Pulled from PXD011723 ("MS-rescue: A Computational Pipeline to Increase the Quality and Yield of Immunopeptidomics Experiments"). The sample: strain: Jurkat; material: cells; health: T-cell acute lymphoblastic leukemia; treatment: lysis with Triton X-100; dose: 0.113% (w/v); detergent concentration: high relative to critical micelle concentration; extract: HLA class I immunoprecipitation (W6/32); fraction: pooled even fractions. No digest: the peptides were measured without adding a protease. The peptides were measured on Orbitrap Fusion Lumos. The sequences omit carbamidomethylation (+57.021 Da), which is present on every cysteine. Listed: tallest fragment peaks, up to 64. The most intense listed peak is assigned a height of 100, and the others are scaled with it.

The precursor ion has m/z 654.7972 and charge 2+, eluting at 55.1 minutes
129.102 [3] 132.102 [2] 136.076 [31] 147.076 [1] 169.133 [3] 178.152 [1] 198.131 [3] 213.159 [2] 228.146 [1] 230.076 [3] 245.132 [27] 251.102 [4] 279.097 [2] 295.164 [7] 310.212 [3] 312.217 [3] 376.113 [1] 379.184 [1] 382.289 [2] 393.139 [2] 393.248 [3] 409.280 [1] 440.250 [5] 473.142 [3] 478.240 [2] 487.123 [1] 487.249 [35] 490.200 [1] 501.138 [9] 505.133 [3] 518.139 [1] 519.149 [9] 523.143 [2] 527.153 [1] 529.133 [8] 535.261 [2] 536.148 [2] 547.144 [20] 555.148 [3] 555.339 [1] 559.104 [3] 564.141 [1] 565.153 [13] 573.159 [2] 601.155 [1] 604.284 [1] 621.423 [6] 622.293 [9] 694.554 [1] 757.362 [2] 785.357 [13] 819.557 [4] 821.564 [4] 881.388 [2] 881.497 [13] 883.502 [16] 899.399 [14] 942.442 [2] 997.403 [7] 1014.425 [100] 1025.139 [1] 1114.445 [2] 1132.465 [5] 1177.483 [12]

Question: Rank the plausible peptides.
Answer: ARYSGSYNDYL
Certainty: confident, 99%

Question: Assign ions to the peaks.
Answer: [(132.102, "y1"), (136.076, "imm Y"), (228.146, "b2"), (230.076, "int ND"), (251.102, "int YS"), (279.097, "int DY"), (295.164, "y2"), (393.139, "int YND"), (478.240, "b4"), (535.261, "b5"), (604.284, "b6-H2O"), (622.293, "b6"), (757.362, "a7"), (785.357, "b7"), (881.388, "b8-H2O"), (899.399, "b8"), (997.403, "b9-NH3"), (1014.425, "b9"), (1177.483, "b10")]